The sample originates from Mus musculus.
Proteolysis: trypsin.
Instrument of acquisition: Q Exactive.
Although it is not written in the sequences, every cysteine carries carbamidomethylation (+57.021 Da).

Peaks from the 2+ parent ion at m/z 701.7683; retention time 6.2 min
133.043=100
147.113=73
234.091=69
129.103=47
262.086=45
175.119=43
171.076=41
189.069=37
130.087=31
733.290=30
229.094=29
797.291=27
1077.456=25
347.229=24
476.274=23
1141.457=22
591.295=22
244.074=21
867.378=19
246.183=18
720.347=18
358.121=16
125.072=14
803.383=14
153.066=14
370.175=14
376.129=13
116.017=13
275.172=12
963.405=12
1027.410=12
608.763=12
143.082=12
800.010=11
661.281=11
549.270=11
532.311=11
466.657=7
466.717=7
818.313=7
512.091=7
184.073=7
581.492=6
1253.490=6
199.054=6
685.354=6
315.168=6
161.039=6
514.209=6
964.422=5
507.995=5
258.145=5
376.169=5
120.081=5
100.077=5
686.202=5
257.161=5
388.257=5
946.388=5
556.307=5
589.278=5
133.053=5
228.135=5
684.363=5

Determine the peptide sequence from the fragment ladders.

Neutral precursor mass: 1401.522 Da, from m/z 701.7683 at charge 2+.

From a start of water plus a proton (19.018), the y ions read from the C-terminal end:
y1 147.113: +128.095 = K
y2 246.183: +99.070 = V
y3 347.229: +101.046 = T
y4 476.274: +129.045 = E
y5 591.295: +115.021 = D
y6 720.347: +129.052 = E
y7 867.378: +147.031 = M(+15.99)
y8 1027.410: +160.032 = C(+57.02)
y9 1141.457: +114.047 = N
Last y -> MH+ (whole peptide): 261.07 = a mass that would fit C(+57.02) + T, or M(+15.99) + N

The b ions, taken from the N-terminus, build up from a proton (1.007):
b2 262.086: +261.079 = a mass that would fit C(+57.02) + T, or M(+15.99) + N
b3 376.129: +114.043 = N

Reading, N- to C-terminus: <261.079>NCM[+15.9949]EDETVK (unresolved stretches are given as masses).

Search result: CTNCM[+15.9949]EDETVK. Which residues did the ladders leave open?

The gap of 261.079 is C[+57.0215]T, calculated 261.078.
Total: 1401.521 Da calculated, 1401.522 Da from the precursor.

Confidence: near certain
Fragment assignments: 133.043 [a1+]; 147.113 [y1+]; 234.091 [a2+]; 129.103 [y1-H2O+]; 262.086 [b2+]; 130.087 [y1-NH3+]; 1077.456 [y9-CH4SO+]; 347.229 [y3+]; 476.274 [y4+]; 1141.457 [y9+]; 591.295 [y5+]; 244.074 [b2-H2O+]; 867.378 [y7+]; 246.183 [y2+]; 720.347 [y6+]; 358.121 [b3-H2O+]; 803.383 [y7-CH4SO+]; 376.129 [b3+]; 963.405 [y8-CH4SO+]; 1027.410 [y8+]; 514.209 [y8++]